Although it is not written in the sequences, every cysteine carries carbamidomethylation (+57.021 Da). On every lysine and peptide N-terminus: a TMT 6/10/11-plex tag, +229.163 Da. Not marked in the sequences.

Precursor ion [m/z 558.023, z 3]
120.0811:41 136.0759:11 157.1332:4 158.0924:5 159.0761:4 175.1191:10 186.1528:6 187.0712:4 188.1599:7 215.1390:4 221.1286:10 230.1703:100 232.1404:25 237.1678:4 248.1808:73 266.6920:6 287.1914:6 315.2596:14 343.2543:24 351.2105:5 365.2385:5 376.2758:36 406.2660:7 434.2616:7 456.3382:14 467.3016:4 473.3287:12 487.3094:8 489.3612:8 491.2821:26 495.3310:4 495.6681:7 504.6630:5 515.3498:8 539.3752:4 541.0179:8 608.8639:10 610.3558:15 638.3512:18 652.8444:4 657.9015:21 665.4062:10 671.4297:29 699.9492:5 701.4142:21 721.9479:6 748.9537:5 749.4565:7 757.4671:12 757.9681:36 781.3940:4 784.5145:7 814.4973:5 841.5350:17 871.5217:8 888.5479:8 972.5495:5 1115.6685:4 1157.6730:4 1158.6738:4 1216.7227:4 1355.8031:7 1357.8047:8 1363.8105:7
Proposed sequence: LLTNLGLGERK
P(correct): 99%
Runners-up: -
Chemical formula: C69[13C]8H136N18[15N]2O20 | Calculated monoisotopic mass: 1671.0449 Da | Explained intensity: 41% | Backbone bonds with an ion: 8 of 10 | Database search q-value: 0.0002
Matched peaks: 230.1703 = cleaved tag | 266.6920 = y2^2 | 315.2596 = a1 | 343.2543 = b1 | 351.2105 = y4-NH3^2 | 376.2758 = y1 | 456.3382 = b2 | 515.3498 = y2-NH3 | 539.3752 = b3-H2O | 608.8639 = y9^2 | 665.4062 = y10^2 | 671.4297 = b4 | 701.4142 = y4-NH3 | 784.5145 = b5 | 814.4973 = y5-NH3 | 841.5350 = b6 | 871.5217 = y6-NH3 | 888.5479 = y6 | 1115.6685 = y8 | 1216.7227 = y9

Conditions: Species sampled: Homo sapiens. The sample: material: lung tissue; clinical group: never-smoker lung adenocarcinoma without EGFR or ALK alteration; extract: tryptic peptides, high-pH reversed-phase fraction, global proteome; fraction: 4. Digest: trypsin. Recorded with HCD fragmentation (instrument: Q Exactive).